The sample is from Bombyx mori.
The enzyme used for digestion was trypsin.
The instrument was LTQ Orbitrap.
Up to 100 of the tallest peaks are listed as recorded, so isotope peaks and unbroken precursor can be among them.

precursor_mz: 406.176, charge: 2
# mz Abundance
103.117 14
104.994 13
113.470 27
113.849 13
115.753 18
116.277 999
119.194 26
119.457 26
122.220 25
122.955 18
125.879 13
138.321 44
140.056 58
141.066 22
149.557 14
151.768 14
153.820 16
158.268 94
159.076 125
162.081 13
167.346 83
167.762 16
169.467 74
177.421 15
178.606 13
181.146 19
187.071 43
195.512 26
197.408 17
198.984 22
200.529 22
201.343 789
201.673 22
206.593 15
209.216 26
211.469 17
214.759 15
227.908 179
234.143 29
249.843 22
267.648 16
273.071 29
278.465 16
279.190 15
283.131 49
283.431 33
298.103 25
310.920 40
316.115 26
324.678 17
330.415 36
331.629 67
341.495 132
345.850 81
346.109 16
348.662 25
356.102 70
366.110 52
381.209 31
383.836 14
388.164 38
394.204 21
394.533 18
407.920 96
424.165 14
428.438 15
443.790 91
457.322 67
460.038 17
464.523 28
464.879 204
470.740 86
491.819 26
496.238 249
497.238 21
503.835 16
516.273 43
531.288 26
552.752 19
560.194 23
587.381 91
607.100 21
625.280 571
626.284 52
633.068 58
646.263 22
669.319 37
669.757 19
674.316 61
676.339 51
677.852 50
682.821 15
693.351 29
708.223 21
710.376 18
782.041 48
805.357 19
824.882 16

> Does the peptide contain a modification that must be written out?
Yes. Mods: deamidation on Q3.

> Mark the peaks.
a2	159.076
b2	187.071
y2	234.143
b3-H2O	298.103
b3	316.115
y6 2+	348.662
y3	381.209
y4	496.238
y4 isotope	497.238
b5-H2O	560.194
y5	625.280
y5 isotope	626.284

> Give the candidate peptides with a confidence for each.
* DAQ[+0.9840]DFSK (0.95)

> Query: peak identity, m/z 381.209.
m/z 381.209 is identified as y3, representing the last 3 residues (FSK), charge 1+.

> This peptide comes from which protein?
Apolipophorin-III (692632, A0A8R2R2W4), residues 141 to 147 (other genes whose proteins hold it: 1).

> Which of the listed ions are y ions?
y2, y3, y4, y5 and y6.